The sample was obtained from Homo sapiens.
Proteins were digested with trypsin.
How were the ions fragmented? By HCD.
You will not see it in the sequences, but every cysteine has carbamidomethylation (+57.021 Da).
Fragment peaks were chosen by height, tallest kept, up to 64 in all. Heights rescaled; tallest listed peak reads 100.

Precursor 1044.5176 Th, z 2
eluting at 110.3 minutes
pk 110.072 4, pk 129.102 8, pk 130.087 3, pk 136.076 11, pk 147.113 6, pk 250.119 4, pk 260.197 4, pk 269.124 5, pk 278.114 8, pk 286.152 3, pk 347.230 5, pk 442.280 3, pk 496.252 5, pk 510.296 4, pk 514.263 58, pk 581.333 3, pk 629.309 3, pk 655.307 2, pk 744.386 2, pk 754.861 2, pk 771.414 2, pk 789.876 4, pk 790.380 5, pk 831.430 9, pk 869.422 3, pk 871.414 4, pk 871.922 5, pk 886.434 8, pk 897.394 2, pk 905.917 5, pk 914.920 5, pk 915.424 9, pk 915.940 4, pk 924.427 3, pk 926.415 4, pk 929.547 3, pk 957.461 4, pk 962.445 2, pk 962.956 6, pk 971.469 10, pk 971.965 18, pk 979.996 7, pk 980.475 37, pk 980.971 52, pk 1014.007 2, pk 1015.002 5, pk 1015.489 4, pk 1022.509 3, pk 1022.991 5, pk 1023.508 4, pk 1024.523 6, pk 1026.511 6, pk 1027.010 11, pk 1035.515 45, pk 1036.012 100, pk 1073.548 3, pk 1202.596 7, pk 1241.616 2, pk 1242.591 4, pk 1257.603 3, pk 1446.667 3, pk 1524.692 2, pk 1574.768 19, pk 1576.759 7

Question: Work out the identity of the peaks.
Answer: 129.102 = y1-18, 130.087 = y1-17, 136.076 = imm(Y), 147.113 = y1, 260.197 = y2, 269.124 = b2-17, 286.152 = b2, 347.230 = y3, 496.252 = b4-18, 510.296 = y4, 514.263 = b4, 581.333 = y5, 629.309 = b10^2, 744.386 = y6, 771.414 = b6, 789.876 = b13^2, 790.380 = b13^2 13C, 831.430 = y7, 869.422 = b7-17, 871.414 = b14^2, 871.922 = b14^2 13C, 886.434 = b7, 905.917 = b15-18^2, 914.920 = b15^2, 915.424 = b15^2 13C, 962.445 = b16-18^2, 962.956 = b16-17^2, 971.469 = b16^2, 971.965 = b16^2 13C, 979.996 = y16^2, 1015.489 = b8, 1035.515 = precursor-18^2, 1036.012 = precursor-17^2, 1073.548 = y9, 1202.596 = y10, 1257.603 = b10, 1574.768 = y13

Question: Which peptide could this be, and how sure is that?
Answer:
1) ERIDTRN[Deamidated]ELESYAYSLK (99%)

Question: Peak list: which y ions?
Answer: y1, y2, y3, y4, y5, y6, y7, y9, y10, y13 and y16.

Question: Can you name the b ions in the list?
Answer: b2, b4, b6, b7, b8, b10, b13, b14, b15 and b16.

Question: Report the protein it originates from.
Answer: Endoplasmic reticulum chaperone BiP (HSPA5, P11021), residues 557 to 573.

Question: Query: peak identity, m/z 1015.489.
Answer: m/z 1015.489, ion b8, the first 8 residues (ERIDTRNE), charge 1+.